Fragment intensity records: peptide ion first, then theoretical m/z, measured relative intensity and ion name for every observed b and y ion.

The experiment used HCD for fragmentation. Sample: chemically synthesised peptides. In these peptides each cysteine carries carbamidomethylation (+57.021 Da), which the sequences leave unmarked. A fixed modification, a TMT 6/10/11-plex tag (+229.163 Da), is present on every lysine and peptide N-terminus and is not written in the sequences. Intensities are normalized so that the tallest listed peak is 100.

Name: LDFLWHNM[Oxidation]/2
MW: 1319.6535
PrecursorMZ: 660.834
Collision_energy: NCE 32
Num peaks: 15
166.0532 5 y1+
280.0962 33 y2+
343.2543 6 b1+
417.1551 31 y3+
458.2812 27 b2+
521.2896 34 b6++
578.3110 39 b7++
603.2344 7 y4+
605.3496 35 b3+
716.3185 1 y5+
718.4337 100 b4+
863.3868 3 y6+
904.5130 97 b5+
978.4138 1 y7+
1041.5719 14 b6+

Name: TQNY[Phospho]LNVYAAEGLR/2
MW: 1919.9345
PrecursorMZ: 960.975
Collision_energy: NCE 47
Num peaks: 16
175.1190 100 y1+
288.2030 9 y2+
331.2179 48 b1+
345.2245 62 y3+
459.2765 36 b2+
474.2671 10 y4+
573.3194 61 b3+
616.3413 13 y6+
779.4046 14 y7+
816.3491 29 b4+
878.4730 8 y8+
929.4331 11 b5+
992.5160 8 y9+
1043.4761 21 b6+
1105.6000 3 y10+
1142.5444 3 b7+

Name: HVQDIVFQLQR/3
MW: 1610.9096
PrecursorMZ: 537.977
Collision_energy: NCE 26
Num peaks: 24
175.1190 4 y1+
297.6817 15 b3++
303.1775 5 y2+
346.1979 9 y5++
355.1952 100 b4++
367.2291 8 b1+
395.7321 3 y6++
411.7372 47 b5++
416.2616 13 y3+
452.2742 1 y7++
461.2714 15 b6++
466.2975 10 b2+
534.8056 2 b7++
544.3202 19 y4+
594.3561 4 b3+
598.8349 2 b8++
691.3886 55 y5+
709.3831 22 b4+
790.4570 31 y6+
822.4671 12 b5+
903.5411 4 y7+
921.5355 7 b6+
1018.5680 7 y8+
1068.6040 1 b7+

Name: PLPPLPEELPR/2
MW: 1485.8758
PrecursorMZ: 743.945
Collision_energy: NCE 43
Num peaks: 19
175.1190 23 y1+
272.1717 32 y2+
327.2230 15 b1+
370.7005 5 y6++
385.2558 35 y3+
440.3070 100 b2+
514.2984 29 y4+
524.2953 4 y9++
537.3598 5 b3+
643.3409 3 y5+
740.3937 20 y6+
747.4966 25 b5+
853.4778 4 y7+
950.5306 18 y8+
973.5920 3 b7+
1047.5834 54 y9+
1102.6345 4 b8+
1160.6674 4 y10+
1312.7714 6 b10+